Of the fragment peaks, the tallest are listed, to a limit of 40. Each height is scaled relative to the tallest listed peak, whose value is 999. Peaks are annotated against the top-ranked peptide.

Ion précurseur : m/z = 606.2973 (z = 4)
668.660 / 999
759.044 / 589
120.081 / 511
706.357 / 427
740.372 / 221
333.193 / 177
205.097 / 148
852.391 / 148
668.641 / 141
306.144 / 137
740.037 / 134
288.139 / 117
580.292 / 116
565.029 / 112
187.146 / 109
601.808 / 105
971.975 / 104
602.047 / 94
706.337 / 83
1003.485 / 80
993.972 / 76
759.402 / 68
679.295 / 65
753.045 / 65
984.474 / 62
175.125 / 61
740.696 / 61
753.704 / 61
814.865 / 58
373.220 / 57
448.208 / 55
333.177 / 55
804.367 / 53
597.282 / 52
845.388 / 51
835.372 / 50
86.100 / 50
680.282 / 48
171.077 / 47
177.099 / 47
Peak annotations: 333.193 y3 +ASR | 448.208 y4 +D | 679.295 y6 +AC[Carbamidomethyl] | 835.372 y8 +GV | 1003.485 y10 +PA | 580.292 y11^2+ +R | 852.391 y16^2+ | 668.660 y19^3+ +GSR | 706.357 y20^3+ +L | 740.037 y21^3+ +T | 759.044 y22^3+ +G | 205.097 b2 +FG | 306.144 b3 +T | 993.972 y19-NH3^2+ | 288.139 b3-H2O | 984.474 b10-NH3 | 177.099 a2 | 601.808 p-H2O^4+ | 602.047 p-NH3^4+ | 86.100 immonium L/I | 120.081 immonium F | 740.372 y21^3+ iso1
ID: FGTLGSRPGQFDRPAGVAC[Carbamidomethyl]DASR [90%]
Calculated mass: 2421.1608 Da | Mass error: -0.3 ppm | Cleavages seen: 11 of 22 | Order not shown by the fragments: G5-R7, P8-D12, P14-A15, G16-V17, A18-C19, A21-R23

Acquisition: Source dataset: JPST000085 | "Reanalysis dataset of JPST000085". Taxon: Homo sapiens. Recorded for this sample: strain: 585A1 induced pluripotent stem cell line; material: cells. Cleaved with trypsin. Analysis was carried out on TripleTOF 5600.